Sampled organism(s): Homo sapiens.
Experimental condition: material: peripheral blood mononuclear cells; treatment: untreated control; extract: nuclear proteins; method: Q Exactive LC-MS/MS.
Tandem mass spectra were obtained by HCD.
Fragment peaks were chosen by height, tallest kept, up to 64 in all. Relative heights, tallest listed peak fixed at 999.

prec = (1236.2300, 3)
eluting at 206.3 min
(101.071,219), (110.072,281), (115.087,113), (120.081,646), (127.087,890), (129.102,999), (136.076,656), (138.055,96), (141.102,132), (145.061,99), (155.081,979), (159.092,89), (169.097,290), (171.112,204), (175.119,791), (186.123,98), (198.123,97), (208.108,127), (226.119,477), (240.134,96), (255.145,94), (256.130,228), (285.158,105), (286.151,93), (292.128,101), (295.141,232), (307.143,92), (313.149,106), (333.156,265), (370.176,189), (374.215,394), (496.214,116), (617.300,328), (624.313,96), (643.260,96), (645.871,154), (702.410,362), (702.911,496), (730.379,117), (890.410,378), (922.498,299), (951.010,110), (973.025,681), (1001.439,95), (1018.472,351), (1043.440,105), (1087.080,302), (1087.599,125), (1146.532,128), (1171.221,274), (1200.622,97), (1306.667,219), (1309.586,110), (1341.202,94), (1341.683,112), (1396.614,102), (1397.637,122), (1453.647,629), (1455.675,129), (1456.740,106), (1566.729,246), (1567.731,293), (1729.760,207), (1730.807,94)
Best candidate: GPASGGSGEVDELFDVKNAFYIGSYQQC[+57.0215]INEAQR, probability 90%
Formula: C160H240N44O56S
Calculated mass: 3705.7006 Da
Precursor mass error: -8.7 ppm
Cleavages seen: 15 of 33
Protein match: Coatomer subunit epsilon (COPE, O14579)
Taxon: Homo sapiens
Residues the ladder does not order: G1-P2, G6-Y21, N30-E31, A32-Q33
Peak assignments: imm Q 101.071; imm F 120.081; a2 127.087; imm Y 136.076; internal PA-28 141.102; internal SG 145.061; b2 155.081; internal PA 169.097; internal IG 171.112; y1 175.119; a3 198.123; b3-18 208.108; b3 226.119; internal PAS 256.130; a4 285.158; y2-17 286.151; internal YQ 292.128; b4-18 295.141; b4 313.149; internal NAF 333.156; b5 370.176; y3 374.215; b7-18 496.214; y5 617.300; y6 730.379; y7 890.410; y8-17 1001.439; y8 1018.472; y9 1146.532; y10 1309.586; y11 1396.614; y12 1453.647; y13 1566.729; y13 13C 1567.731